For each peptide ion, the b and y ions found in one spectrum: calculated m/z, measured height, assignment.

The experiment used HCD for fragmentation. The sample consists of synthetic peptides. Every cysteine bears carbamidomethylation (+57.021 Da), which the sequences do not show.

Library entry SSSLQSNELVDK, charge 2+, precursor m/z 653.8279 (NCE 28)
147.11 187 y1
175.07 151 b2
262.10 208 b3
262.14 422 y2
361.21 224 y3
375.19 124 b4
466.74 159 y8++
474.29 127 y4
503.25 102 b5
523.28 111 y9++
566.80 95 y10++
603.33 64 y5
610.31 38 y11++
717.38 224 y6
804.41 999 y7
932.47 827 y8
1045.55 178 y9
1132.58 179 y10

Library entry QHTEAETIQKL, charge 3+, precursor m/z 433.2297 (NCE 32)
132.10 701 y1
248.61 95 b4++
260.20 999 y2
266.12 298 b2
284.13 125 b5++
367.17 150 b3
388.26 666 y3
496.22 375 b4
501.34 403 y4
567.25 552 b5
602.39 554 y5
696.29 242 b6
797.34 80 b7

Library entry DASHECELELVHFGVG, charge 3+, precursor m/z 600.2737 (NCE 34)
175.11 253 y2
187.07 252 b2
350.62 70 b6++
379.20 64 y4
411.16 137 b4
415.14 81 b7++
516.26 372 y5
540.20 255 b5
615.32 231 y6
700.24 288 b6
728.41 338 y7
812.86 339 b14++
829.28 999 b7
857.45 305 y8
942.36 254 b8
970.54 98 y9
1071.40 188 b9

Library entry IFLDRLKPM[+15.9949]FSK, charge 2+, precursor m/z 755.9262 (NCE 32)
147.11 197 y1
234.14 205 y2
261.16 264 b2
374.24 37 b3
381.21 238 y3
511.79 115 y8++
625.85 105 y10++
639.36 50 b10++
645.37 130 b5
682.87 62 b11++
699.38 59 y11++
758.46 105 b6
886.55 999 b7
1130.64 52 b9
1250.69 63 y10

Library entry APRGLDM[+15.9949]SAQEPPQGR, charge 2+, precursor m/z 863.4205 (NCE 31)
169.10 17 b2
175.12 72 y1
232.14 36 y2
325.20 78 b3
382.22 20 b4
457.25 25 y4
495.30 24 b5
522.25 26 b10++
554.30 999 y5
610.33 619 b6
683.35 29 y6
757.37 18 b7
779.38 26 y14++
811.41 20 y7
844.40 23 b8
882.44 77 y8
969.47 68 y9
1116.51 151 y10
1172.54 270 b11
1401.64 38 y13

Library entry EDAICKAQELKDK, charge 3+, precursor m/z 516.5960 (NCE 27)
147.11 37 y1
245.08 81 b2
252.16 19 y4++
262.14 41 y2
316.11 51 b3
316.68 7 y5++
380.71 10 y6++
390.23 25 y3
416.23 19 y7++
429.20 6 b4
480.28 131 y8++
503.32 57 y4
560.29 999 y9++
616.84 293 y10++
632.36 81 y5
652.36 322 y11++
701.34 59 b12++
709.87 103 y12++
760.42 32 y6
788.36 5 b7
831.46 44 y7
959.55 12 y8
1119.58 4 y9

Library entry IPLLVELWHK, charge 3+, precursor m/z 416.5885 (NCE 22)
147.11 13 y1
211.14 96 b2
235.63 6 y3++
284.17 24 y2
292.17 31 y4++
324.23 51 b3
356.69 5 y5++
406.23 12 y6++
437.31 16 b4
462.77 47 y7++
470.25 45 y3
519.31 126 y8++
536.38 15 b5
551.33 3 b9++
567.84 999 y9++
583.34 41 y4
665.42 26 b6
712.38 50 y5
778.51 2 b7
811.45 61 y6
924.53 80 y7
1037.61 14 y8

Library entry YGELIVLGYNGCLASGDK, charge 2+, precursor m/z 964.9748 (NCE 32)
147.11 41 y1
221.09 290 b2
262.14 25 y2
319.16 76 y3
350.13 717 b3
406.19 223 y4
463.22 629 b4
477.23 241 y5
576.30 169 b5
590.31 152 y6
675.37 128 b6
750.35 56 y7
807.37 212 y8
921.41 247 y9
1084.47 217 y10
1141.49 999 y11
1254.58 736 y12
1353.65 598 y13
1466.73 153 y14

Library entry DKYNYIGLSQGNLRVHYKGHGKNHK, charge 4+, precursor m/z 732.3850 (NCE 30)
147.11 380 y1
244.13 589 b2
284.17 187 y2
360.70 57 y6++
398.21 79 y3
407.19 483 b3
453.26 116 y8++
521.24 173 b4
534.79 113 y9++
583.33 185 y5
603.32 62 y10++
620.30 82 b11++
625.01 85 y16+++
654.02 161 y17+++
684.30 199 b5
691.71 160 y18+++
710.72 999 y19+++
717.38 182 b18+++
720.39 164 y6
748.41 756 y20+++
777.41 363 y7
802.77 540 y21+++
840.78 432 y22+++
844.47 105 y14++
854.40 133 b7
872.98 314 y15++
895.14 685 y23+++
905.51 145 y8
927.48 142 b24+++
929.98 137 b16++
937.01 265 y16++
967.49 114 b8
980.52 504 y17++
1037.06 94 y18++
1065.58 838 y19++
1122.12 306 y20++
1203.65 112 y21++